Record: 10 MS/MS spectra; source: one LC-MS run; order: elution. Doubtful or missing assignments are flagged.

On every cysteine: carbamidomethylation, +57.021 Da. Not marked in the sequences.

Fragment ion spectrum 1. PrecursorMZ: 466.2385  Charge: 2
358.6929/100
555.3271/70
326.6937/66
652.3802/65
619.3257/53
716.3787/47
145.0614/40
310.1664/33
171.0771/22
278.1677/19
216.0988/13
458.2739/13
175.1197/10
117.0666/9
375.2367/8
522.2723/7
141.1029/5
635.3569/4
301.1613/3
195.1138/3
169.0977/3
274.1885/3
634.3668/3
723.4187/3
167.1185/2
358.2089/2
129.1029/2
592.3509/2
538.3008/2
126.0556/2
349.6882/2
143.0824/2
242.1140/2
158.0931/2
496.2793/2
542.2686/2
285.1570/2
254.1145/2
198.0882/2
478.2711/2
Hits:
1. SGAPPM(+15.99)TVR 99%
Residues whose order the peaks leave open: S1-G2
Interpreted peaks: {"y1": 175.1197, "y2": 274.1885, "y3": 375.2367, "y4": 522.2723, "y5": 619.3257, "y5++": 310.1664, "y6": 716.3787, "y6++": 358.6929, "b2": 145.0614, "b3": 216.0988, "y1-NH3": 158.0931, "y3-NH3": 358.2089, "y4-CH4SO": 458.2739, "y5-CH4SO": 555.3271, "y5-CH4SO++": 278.1677, "y5-H2O++": 301.1613, "y6-CH4SO": 652.3802, "y6-CH4SO++": 326.6937, "y6-H2O++": 349.6882, "y7-CH4SO": 723.4187, "b3-H2O": 198.0882, "a2": 117.0666, "int AP-CO": 141.1029, "int PP-CO": 167.1185, "int AP": 169.0977, "int PP": 195.1138, "int PPM(+15.99)TV": 542.2686}

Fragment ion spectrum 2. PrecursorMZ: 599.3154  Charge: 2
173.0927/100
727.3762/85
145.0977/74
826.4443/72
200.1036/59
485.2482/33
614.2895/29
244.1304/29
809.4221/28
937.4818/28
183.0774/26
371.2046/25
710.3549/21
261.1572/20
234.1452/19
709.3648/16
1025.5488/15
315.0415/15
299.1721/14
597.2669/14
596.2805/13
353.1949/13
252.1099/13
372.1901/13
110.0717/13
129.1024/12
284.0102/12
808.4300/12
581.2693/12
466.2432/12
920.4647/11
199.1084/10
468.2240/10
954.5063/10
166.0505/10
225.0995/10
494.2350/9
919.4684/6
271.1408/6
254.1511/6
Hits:
1. TAAQVLENHSK 99%
Residues whose order the peaks leave open: T1-A2, S10-K11
Interpreted peaks: {"y2": 234.1452, "y3": 371.2046, "y4": 485.2482, "y5": 614.2895, "y6": 727.3762, "y7": 826.4443, "y8": 954.5063, "y9": 1025.5488, "b2": 173.0927, "b3": 244.1304, "b4": 372.1901, "y1-H2O": 129.1024, "y3-H2O": 353.1949, "y4-NH3": 468.2240, "y5-H2O": 596.2805, "y5-NH3": 597.2669, "y6-H2O": 709.3648, "y6-NH3": 710.3549, "y7-H2O": 808.4300, "y8-NH3": 937.4818, "b8-H2O": 809.4221, "a2": 145.0977, "int AQ": 200.1036, "int HS": 225.0995, "int NH": 252.1099, "int AAQ": 271.1408, "int AQV": 299.1721, "int LENH": 494.2350, "imm. H": 110.0717}

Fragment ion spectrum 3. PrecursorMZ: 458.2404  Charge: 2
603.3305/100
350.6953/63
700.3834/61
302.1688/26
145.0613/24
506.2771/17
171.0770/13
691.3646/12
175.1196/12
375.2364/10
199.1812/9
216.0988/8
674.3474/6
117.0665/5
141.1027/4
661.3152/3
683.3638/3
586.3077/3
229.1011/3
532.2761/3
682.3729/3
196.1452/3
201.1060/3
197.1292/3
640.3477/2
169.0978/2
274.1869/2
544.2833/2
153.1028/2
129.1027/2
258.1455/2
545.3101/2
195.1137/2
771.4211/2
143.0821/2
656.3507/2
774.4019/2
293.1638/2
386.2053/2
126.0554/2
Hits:
1. SGAPPMTVR 99%
Residues whose order the peaks leave open: S1-G2
Interpreted peaks: {"y1": 175.1196, "y2": 274.1869, "y3": 375.2364, "y4": 506.2771, "y5": 603.3305, "y5++": 302.1688, "y6": 700.3834, "y6++": 350.6953, "y7": 771.4211, "b2": 145.0613, "b3": 216.0988, "y5-NH3": 586.3077, "y5-H2O++": 293.1638, "y6-H2O": 682.3729, "y6-NH3": 683.3638, "a2": 117.0665, "int AP-CO": 141.1027, "int AP": 169.0978, "int PP": 195.1137, "int PM-CO": 201.1060, "int PM": 229.1011}

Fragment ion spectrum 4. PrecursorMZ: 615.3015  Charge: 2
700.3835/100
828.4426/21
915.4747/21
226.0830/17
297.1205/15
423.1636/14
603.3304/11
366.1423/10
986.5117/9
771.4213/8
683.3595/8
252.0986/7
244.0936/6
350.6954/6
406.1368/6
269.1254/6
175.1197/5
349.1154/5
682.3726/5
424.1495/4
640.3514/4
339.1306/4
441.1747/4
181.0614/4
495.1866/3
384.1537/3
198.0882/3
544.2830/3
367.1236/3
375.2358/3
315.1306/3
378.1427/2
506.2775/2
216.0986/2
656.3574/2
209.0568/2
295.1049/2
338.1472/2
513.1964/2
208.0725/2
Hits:
1. Q(+0.98)NASGAPPMTVR 85%
2. QN(+0.98)ASGAPPMTVR 15%
Residues whose order the peaks leave open: Q1-N2, T10-V11
Interpreted peaks for the first candidate: {"y1": 175.1197, "y3": 375.2358, "y4": 506.2775, "y5": 603.3304, "y6": 700.3835, "y6++": 350.6954, "y7": 771.4213, "y8": 828.4426, "y9": 915.4747, "y10": 986.5117, "b2": 244.0936, "b3": 315.1306, "y6-H2O": 682.3726, "y6-NH3": 683.3595, "b2-H2O": 226.0830, "b3-H2O": 297.1205, "b4-H2O": 384.1537, "b5-H2O": 441.1747, "b6-NH3": 513.1964, "a2": 216.0986}

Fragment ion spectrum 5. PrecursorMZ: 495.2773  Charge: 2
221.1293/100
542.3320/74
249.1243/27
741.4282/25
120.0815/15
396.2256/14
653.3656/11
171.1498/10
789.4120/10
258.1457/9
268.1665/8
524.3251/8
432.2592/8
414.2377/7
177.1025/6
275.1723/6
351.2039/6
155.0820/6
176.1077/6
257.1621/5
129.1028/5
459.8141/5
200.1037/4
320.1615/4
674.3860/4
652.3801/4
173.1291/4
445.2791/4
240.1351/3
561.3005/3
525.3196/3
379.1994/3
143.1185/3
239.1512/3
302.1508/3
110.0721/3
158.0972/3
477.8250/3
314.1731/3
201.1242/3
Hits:
1. TFAQPGIQK 99%
Residues whose order the peaks leave open: T1-F2, G6-I7, Q8-K9
Interpreted peaks: {"y2": 275.1723, "y4": 445.2791, "y5": 542.3320, "y7": 741.4282, "b2": 249.1243, "b3": 320.1615, "y1-H2O": 129.1028, "y2-H2O": 257.1621, "y2-NH3": 258.1457, "y6-NH3": 653.3656, "b3-H2O": 302.1508, "a2": 221.1293, "int PG": 155.0820, "int AQ": 200.1037, "int PGI": 268.1665, "int QPGI": 396.2256, "imm. F": 120.0815}

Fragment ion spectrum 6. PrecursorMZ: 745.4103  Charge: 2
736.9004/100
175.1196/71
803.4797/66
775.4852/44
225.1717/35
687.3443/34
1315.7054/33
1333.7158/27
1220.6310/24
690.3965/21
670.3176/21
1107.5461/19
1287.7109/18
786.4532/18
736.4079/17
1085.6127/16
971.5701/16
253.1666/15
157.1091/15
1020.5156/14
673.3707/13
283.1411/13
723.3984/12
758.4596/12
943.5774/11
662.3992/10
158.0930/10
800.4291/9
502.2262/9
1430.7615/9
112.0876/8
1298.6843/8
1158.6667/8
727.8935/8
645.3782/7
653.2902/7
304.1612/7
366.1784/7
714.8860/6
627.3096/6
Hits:
1. RLLSGYLPANTER 99%
Residues whose order the peaks leave open: G5-Y6, P8-A9
Interpreted peaks: {"y1": 175.1196, "y2": 304.1612, "y6": 687.3443, "y7": 800.4291, "y9": 1020.5156, "y10": 1107.5461, "y11": 1220.6310, "y12": 1333.7158, "b6": 690.3965, "b7": 803.4797, "b9": 971.5701, "b10": 1085.6127, "b12": 1315.7054, "y1-H2O": 157.1091, "y1-NH3": 158.0930, "y4-NH3": 502.2262, "y6-NH3": 670.3176, "b2-NH3": 253.1666, "b6-NH3": 673.3707, "b7-NH3": 786.4532, "b12-NH3": 1298.6843, "a6": 662.3992, "a7": 775.4852, "a9": 943.5774, "a12": 1287.7109, "prec-H2O++": 736.4079, "prec-NH3++": 736.9004, "int PAN": 283.1411, "imm. R-NH3": 112.0876}

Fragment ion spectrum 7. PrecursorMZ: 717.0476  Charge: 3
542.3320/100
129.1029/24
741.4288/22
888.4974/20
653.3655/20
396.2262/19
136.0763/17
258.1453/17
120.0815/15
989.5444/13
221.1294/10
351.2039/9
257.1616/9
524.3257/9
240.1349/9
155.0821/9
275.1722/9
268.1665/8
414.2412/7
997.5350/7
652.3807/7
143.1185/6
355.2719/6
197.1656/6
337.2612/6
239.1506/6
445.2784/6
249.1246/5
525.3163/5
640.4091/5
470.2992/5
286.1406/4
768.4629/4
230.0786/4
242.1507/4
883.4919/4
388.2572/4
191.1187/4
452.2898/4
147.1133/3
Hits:
1. KLLDGIQDNYTFAQPGIQK 99%
Residues whose order the peaks leave open: K1-L3, G5-I6, A13-Q14
Interpreted peaks: {"y1": 147.1133, "y2": 275.1722, "y3": 388.2572, "y4": 445.2784, "y5": 542.3320, "y7": 741.4288, "y8": 888.4974, "y9": 989.5444, "b3": 355.2719, "b4": 470.2992, "b6": 640.4091, "b7": 768.4629, "b8": 883.4919, "b9": 997.5350, "y1-H2O": 129.1029, "y2-H2O": 257.1616, "y2-NH3": 258.1453, "y6-NH3": 653.3655, "b3-H2O": 337.2612, "b4-H2O": 452.2898, "int PG": 155.0821, "int TF-CO": 221.1294, "int DN": 230.0786, "int IQ": 242.1507, "int TF": 249.1246, "int PGI": 268.1665, "int LDG": 286.1406, "int QPGI": 396.2262, "imm. F": 120.0815, "imm. Y": 136.0763}

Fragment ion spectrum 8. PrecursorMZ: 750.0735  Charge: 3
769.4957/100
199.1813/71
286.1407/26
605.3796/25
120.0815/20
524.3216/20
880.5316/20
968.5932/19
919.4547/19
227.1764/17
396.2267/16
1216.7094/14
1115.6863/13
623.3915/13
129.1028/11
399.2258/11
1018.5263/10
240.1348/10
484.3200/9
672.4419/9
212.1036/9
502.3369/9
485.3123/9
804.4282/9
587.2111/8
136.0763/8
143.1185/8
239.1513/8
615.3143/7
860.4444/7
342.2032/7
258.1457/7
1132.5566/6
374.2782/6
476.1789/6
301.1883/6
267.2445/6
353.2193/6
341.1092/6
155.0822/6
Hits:
1. LLDGIQDNYTFAQPGIQKKV 90%
Residues whose order the peaks leave open: I5-Y9, T10-F11, A12-Q13, G15-I16, K18-V20
Interpreted peaks: {"y3": 374.2782, "y4": 502.3369, "y6": 672.4419, "y7": 769.4957, "y9": 968.5932, "y11": 1216.7094, "b2": 227.1764, "b3": 342.2032, "b4": 399.2258, "y4-NH3": 485.3123, "y8-NH3": 880.5316, "y15-NH3++": 860.4444, "a2": 199.1813, "int PG": 155.0822, "int LDG": 286.1407, "int QPGI": 396.2267, "int PGIQK": 524.3216, "imm. F": 120.0815, "imm. Y": 136.0763}

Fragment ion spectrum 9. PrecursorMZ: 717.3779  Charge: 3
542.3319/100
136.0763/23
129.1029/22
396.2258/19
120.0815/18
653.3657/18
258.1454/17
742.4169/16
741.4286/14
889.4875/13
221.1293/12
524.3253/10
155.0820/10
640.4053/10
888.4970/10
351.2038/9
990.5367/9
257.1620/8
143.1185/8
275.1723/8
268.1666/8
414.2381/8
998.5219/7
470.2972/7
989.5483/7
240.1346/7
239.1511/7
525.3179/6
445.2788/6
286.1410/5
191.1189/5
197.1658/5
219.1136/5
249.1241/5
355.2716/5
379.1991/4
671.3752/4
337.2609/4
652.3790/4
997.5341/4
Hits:
1. KLLDGIQDN(+0.98)YTFAQPGIQK 60%
2. KLLDGIQ(+0.98)DNYTFAQPGIQK 25%
3. KLLDGIQDNYTFAQ(+0.98)PGIQK 10%
Interpreted peaks for the first candidate: {"y2": 275.1723, "y4": 445.2788, "y5": 542.3319, "y7": 741.4286, "y8": 888.4970, "y9": 989.5483, "b3": 355.2716, "b4": 470.2972, "b6": 640.4053, "b9": 998.5219, "y1-H2O": 129.1029, "y2-H2O": 257.1620, "y2-NH3": 258.1454, "y6-NH3": 653.3657, "b3-H2O": 337.2609, "int PG": 155.0820, "int FA-CO": 191.1189, "int FA": 219.1136, "int TF-CO": 221.1293, "int TF": 249.1241, "int PGI": 268.1666, "int LDG": 286.1410, "int QPGI": 396.2258, "imm. F": 120.0815, "imm. Y": 136.0763}

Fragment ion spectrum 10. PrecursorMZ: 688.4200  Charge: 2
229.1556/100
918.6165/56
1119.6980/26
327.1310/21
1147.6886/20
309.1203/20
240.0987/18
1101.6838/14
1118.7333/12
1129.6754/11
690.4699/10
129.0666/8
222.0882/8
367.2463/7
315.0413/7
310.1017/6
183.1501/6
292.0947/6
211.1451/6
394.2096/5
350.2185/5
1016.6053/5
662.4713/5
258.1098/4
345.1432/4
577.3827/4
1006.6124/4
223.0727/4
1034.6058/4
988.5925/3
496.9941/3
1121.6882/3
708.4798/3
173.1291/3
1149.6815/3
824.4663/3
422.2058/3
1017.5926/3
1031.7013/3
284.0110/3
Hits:
1. Q(+0.98)QSLPLRPIIPL 75%
2. QQ(+0.98)SLPLRPIIPL 25%
Interpreted peaks for the first candidate: {"y2": 229.1556, "y6": 708.4798, "y8": 918.6165, "y9": 1031.7013, "y10": 1118.7333, "b2": 258.1098, "b3": 345.1432, "b7": 824.4663, "b9": 1034.6058, "b10": 1147.6886, "y2-H2O": 211.1451, "b2-H2O": 240.0987, "b3-H2O": 327.1310, "b10-H2O": 1129.6754, "a9": 1006.6124, "a10": 1119.6980, "int PLR": 367.2463, "int PLRPI": 577.3827, "int PLRPII": 690.4699}

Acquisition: Sampled organism(s): Homo sapiens. Fragmentation technique: HCD.